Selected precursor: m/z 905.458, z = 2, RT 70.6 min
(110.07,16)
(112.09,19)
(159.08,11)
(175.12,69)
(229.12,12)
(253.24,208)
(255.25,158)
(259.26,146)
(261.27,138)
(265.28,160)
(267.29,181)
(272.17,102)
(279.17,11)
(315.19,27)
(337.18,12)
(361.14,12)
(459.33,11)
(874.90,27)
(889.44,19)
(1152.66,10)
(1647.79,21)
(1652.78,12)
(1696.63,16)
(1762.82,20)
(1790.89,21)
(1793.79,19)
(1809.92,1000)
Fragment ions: {"175.12": "y1 +R", "272.17": "y2 +P", "112.09": "imm R-NH3"}
Suggested sequence: (tmtpro)-NMSGVSSSNGVVDPR (prob. 0.60)
Precursor neutral mass: 1808.901 Da

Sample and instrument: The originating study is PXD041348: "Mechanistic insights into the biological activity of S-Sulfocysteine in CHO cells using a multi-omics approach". The sample was prepared from Cricetulus griseus. Sample conditions: run type: fraction series; strain: CHO-K1 GS; material: cells; extract: tryptic peptides, high pH reversed-phase fraction; fraction: fraction 2. The digestion used trypsin. What were the spectra measured on? timsTOF Pro.